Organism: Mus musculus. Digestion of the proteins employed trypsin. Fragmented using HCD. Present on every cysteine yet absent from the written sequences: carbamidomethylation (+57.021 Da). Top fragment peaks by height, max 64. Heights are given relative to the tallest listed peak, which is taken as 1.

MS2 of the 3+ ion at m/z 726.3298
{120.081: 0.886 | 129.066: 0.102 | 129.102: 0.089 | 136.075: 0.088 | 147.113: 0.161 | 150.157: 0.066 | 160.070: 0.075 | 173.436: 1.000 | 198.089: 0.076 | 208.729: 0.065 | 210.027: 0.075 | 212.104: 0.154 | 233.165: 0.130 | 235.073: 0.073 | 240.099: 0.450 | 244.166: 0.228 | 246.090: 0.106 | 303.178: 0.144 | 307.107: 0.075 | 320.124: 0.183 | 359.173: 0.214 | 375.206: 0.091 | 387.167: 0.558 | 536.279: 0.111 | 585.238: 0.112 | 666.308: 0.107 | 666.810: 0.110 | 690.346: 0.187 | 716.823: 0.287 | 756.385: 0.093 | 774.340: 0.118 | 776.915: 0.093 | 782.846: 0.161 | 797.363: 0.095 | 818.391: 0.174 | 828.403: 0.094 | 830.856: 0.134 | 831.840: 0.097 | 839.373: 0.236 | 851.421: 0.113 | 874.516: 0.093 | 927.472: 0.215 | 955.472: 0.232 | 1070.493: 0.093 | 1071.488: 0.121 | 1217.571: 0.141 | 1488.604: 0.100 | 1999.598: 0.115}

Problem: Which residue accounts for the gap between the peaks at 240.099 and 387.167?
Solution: Gap of 147.068 observed, consistent with residue mass 147.068 for phenylalanine (F).

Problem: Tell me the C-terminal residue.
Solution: Lysine (K).

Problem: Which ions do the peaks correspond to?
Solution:
147.113: y1
690.346: y6
818.391: y7
955.472: y8
1070.493: y9
1217.571: y10
666.308: y11^2
716.823: y12^2
839.373: y14^2
240.099: b2
387.167: b3
129.102: y1-18
830.856: y14-17^2
212.104: a2
359.173: a3
246.090: internal NM
375.206: internal FLN
120.081: imm(F)
666.810: y11^2 M+1
1071.488: y9 M+1

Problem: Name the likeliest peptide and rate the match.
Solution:
1. [Gln->pyro-Glu]-QQFLNMTNFDHQNSENVK	firm, 99%

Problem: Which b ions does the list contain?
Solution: b2 and b3.

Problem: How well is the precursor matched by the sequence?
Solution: Theory gives m/z 726.3287; the error is then +1.5 ppm.

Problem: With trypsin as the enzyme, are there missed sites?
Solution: Zero missed sites.

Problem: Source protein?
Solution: Afadin- and alpha-actinin-binding protein (Ssx2ip, Q8VC66), residues 478 to 495.